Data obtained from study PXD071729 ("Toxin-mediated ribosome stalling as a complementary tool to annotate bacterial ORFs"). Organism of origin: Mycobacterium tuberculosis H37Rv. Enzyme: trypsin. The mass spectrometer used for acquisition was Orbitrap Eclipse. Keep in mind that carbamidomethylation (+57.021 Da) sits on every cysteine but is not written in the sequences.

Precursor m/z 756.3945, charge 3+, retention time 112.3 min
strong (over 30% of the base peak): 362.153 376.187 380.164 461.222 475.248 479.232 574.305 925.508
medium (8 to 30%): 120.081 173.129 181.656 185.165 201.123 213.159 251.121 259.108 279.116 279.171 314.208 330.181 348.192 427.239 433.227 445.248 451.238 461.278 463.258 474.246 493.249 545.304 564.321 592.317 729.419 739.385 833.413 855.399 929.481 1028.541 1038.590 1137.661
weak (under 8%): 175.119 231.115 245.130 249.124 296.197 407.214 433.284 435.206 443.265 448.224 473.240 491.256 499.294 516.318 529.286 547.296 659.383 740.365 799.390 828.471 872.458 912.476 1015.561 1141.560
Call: VHAFVDDALGDLDAVALADAIR
Confidence: 60%
Precursor neutral mass: 2266.162 Da
Fragment annotation: Imm-F (120.08) | y_1 (175.12) | y_5 (545.30) | y_11^2 (564.32) | y_7 (729.42) | b_8 (855.40)
Likely interfering peptide: QAQITQEISEIVGGANALAEAR, 3+, precursor 757.07. Ions: b_7 (799.39) | y_9 (872.46) | b_8 (912.48) | y_10 (929.48) | y_11 (1028.54)